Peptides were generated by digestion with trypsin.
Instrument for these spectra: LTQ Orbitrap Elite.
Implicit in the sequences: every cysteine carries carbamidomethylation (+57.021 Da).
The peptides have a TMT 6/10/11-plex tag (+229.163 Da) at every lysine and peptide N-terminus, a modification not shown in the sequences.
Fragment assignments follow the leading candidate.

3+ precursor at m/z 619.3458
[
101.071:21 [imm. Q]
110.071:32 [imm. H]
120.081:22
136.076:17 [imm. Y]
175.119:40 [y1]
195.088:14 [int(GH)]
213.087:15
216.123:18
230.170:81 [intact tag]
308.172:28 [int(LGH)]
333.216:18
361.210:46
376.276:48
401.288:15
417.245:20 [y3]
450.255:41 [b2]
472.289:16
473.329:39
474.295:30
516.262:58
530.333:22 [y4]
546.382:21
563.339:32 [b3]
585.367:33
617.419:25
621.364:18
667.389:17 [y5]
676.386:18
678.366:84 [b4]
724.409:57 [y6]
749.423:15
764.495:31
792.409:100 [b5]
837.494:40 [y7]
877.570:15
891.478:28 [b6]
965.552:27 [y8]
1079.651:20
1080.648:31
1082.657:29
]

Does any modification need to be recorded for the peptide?
The answer is no.

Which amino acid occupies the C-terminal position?
That is arginine (R).

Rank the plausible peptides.
GYLDNVQLGHILER (firm)

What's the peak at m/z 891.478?
The peak at m/z 891.478 is the ion b6, which here means the first 6 residues (GYLDNV), charge 1+.

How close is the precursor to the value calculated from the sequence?
m/z calculated: 619.3458. Resulting error: 0.0 ppm.

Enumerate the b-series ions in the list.
b2, b3, b4, b5 and b6.

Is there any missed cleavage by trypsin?
Zero.